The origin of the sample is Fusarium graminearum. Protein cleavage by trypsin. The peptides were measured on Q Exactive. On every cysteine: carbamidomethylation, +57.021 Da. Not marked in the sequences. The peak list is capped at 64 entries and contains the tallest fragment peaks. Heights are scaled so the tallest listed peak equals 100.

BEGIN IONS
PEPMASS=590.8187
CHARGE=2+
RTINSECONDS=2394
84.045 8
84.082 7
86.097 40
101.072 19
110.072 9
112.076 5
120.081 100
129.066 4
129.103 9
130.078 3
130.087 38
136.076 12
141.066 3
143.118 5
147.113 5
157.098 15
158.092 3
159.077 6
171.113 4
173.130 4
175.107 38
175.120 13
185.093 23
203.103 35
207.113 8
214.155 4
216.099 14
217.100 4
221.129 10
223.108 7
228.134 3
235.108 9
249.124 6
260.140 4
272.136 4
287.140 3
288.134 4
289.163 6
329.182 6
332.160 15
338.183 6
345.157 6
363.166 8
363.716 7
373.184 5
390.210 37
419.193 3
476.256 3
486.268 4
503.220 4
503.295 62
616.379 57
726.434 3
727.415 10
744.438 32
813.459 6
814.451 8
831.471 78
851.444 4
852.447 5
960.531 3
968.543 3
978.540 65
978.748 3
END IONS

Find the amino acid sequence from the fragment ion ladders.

Precursor record: m/z 590.8187 | charge 2+ | neutral mass 1179.623 Da.

The y ions, taken from the C-terminus, build up from water plus a proton (19.018):
y1 175.120: +156.102 = R
y2 289.163: +114.043 = N
y3 390.210: +101.047 = T
y4 503.295: +113.085 = L/I
y5 616.379: +113.084 = L/I
y6 744.438: +128.059 = Q
y7 831.471: +87.033 = S
y8 978.540: +147.069 = F
Final y -> MH+: 202.09 = perhaps A + M, or T + T (order unknown)

Partial sequence: <202.09>FSQLLTNR. Each L may be isoleucine.

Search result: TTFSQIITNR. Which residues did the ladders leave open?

TT accounts for the 202.09 gap (calc. 202.095).
The peptide's calculated mass is 1179.625 Da.

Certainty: 99%
Peaks accounted for: 84.045 [imm. Q-NH3], 86.097 [imm. L/I], 101.072 [imm. Q], 120.081 [imm. F], 158.092 [y(1)-NH3], 175.107 [a(2)], 175.120 [y(1)], 185.093 [b(2)-H2O], 203.103 [b(2)], 207.113 [int(FS-CO)], 216.099 [int(SQ)], 217.100 [int(FS-H2O)], 221.129 [int(TF-CO)], 235.108 [int(FS)], 249.124 [int(TF)], 272.136 [y(2)-NH3], 289.163 [y(2)], 329.182 [int(SQI)], 332.160 [b(3)-H2O], 345.157 [int(FSQ-H2O)], 363.166 [int(FSQ)], 363.716 [y(6)-H2O^2+], 373.184 [y(3)-NH3], 390.210 [y(3)], 419.193 [b(4)-H2O], 486.268 [y(4)-NH3], 503.295 [y(4)], 616.379 [y(5)], 726.434 [y(6)-H2O], 727.415 [y(6)-NH3], 744.438 [y(6)], 813.459 [y(7)-H2O], 814.451 [y(7)-NH3], 831.471 [y(7)], 960.531 [y(8)-H2O], 978.540 [y(8)]